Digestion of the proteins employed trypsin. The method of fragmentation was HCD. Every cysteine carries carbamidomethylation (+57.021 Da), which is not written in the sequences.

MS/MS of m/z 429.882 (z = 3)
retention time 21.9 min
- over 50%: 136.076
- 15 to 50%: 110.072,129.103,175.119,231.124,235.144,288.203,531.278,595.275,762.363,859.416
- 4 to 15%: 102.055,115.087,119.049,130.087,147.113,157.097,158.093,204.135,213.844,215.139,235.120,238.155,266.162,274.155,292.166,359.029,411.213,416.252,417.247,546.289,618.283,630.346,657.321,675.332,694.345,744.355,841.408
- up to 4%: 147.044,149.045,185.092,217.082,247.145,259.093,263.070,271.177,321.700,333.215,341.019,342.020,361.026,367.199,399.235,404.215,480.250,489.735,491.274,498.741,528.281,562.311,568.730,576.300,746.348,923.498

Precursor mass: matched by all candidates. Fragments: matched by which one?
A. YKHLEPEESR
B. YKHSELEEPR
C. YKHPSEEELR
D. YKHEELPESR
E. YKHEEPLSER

It's C: YKHPSEEELR.

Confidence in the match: 0.98
Marked peaks: 102.055: immonium E, 110.072: immonium H, 136.076: immonium Y, 157.097: internal-PS-CO, 158.093: y1-NH3, 175.119: y1, 185.092: internal-PS, 217.082: internal-SE, 235.120: internal-HP, 259.093: internal-EE, 266.162: internal-KH, 271.177: y2-NH3, 274.155: b2-H2O, 288.203: y2, 292.166: b2, 399.235: y3-H2O, 411.213: b3-H2O, 417.247: y3, 489.735: y8-H2O(2+), 498.741: y8(2+), 528.281: y4-H2O, 546.289: y4, 657.321: y5-H2O, 675.332: y5, 744.355: y6-H2O, 762.363: y6, 841.408: y7-H2O, 859.416: y7